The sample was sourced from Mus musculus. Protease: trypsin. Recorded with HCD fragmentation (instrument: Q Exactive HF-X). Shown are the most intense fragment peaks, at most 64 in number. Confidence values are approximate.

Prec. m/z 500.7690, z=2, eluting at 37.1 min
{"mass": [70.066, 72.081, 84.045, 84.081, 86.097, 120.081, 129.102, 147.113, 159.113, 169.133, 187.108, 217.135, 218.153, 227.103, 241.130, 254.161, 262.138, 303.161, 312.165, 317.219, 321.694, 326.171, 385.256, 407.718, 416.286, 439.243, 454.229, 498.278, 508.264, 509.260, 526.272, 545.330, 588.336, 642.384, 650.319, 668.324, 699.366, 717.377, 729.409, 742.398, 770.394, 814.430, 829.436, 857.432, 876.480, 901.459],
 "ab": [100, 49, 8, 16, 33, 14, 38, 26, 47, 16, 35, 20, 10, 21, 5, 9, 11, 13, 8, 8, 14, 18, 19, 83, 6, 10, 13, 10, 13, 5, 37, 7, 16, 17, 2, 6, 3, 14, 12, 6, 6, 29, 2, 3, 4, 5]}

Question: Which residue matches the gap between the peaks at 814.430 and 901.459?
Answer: The residue mass of serine (S) is 87.032, which matches the gap of 87.029.

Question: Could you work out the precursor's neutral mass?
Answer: 999.523 Da, which is the difference m/z − 1.00728 multiplied by 2.

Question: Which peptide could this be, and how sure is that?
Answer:
  VSPENLVDK, 99%

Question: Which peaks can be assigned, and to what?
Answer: 70.066 [imm(P)]; 72.081 [imm(V)]; 84.045 [imm(E-H2O)]; 84.081 [imm(K-NH3)]; 86.097 [imm(L/I)]; 129.102 [y1-H2O]; 147.113 [y1]; 159.113 [a2]; 187.108 [b2]; 227.103 [internal PE]; 262.138 [y2]; 407.718 [y7^2]; 454.229 [internal PENL]; 588.336 [y5]; 668.324 [internal PENLVD]; 699.366 [y6-H2O]; 717.377 [y6]; 814.430 [y7]; 901.459 [y8]
Likely also present: RPGQSPFSPEVVAK, 3+, precursor 500.27. Ions: 254.161 [b2]; 317.219 [y3]; 416.286 [y4]; 439.243 [b4]; 526.272 [b5]; 545.330 [y5]; 642.384 [y6]; 729.409 [y7]; 770.394 [b7]; 857.432 [b8]; 876.480 [y8]